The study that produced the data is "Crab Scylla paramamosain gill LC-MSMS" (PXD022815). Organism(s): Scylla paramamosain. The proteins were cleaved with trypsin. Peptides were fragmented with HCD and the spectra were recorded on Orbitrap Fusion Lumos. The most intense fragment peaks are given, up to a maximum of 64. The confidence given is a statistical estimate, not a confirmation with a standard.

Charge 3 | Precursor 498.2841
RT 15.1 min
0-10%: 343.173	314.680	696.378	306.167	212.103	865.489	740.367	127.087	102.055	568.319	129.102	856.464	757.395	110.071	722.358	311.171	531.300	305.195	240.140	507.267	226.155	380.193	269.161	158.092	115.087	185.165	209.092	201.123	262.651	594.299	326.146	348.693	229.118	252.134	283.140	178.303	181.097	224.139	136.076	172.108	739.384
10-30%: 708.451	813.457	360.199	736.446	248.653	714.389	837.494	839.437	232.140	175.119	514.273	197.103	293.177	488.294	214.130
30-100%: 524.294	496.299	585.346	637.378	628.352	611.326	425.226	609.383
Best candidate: GRPNVIVEPK[+43.0058]QGR - highly likely
Chemical formula: C63H109N23O19 | Calculated monoisotopic mass: 1491.8270 Da | Bond coverage: 10 of 12 | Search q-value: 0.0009 | Protein: Basement membrane-specific heparan sulfate proteoglycan core protein (O3P69_003490, A0AAW0UMJ9) | Species: Scylla paramamosain | Neutral mass: 1491.830 Da
Marked peaks:
| m/z | ion |
|---|---|
| 102.055 | Imm-E |
| 158.092 | y1-NH3+ |
| 175.119 | y1+ |
| 197.103 | b2-NH3+ |
| 201.123 | VE-CO internal |
| 212.103 | PN internal |
| 214.130 | b2+ |
| 229.118 | VE internal |
| 232.140 | y2+ |
| 262.651 | b5++ |
| 269.161 | PK[+43.0058] internal |
| 306.167 | y5-NH3++ |
| 311.171 | PNV internal |
| 314.680 | y5++ |
| 343.173 | y3-NH3+ |
| 360.199 | y3+ |
| 425.226 | b4+ |
| 496.299 | a5+ |
| 507.267 | b5-NH3+ |
| 514.273 | y4-NH3+ |
| 524.294 | b5+ |
| 531.300 | y4+ |
| 609.383 | a6+ |
| 611.326 | y5-NH3+ |
| 628.352 | y5+ |
| 637.378 | b6+ |
| 708.451 | a7+ |
| 736.446 | b7+ |
| 739.384 | y6-H2O+ |
| 740.367 | y6-NH3+ |
| 757.395 | y6+ |
| 837.494 | a8+ |
| 839.437 | y7-NH3+ |
| 856.464 | y7+ |
| 865.489 | b8+ |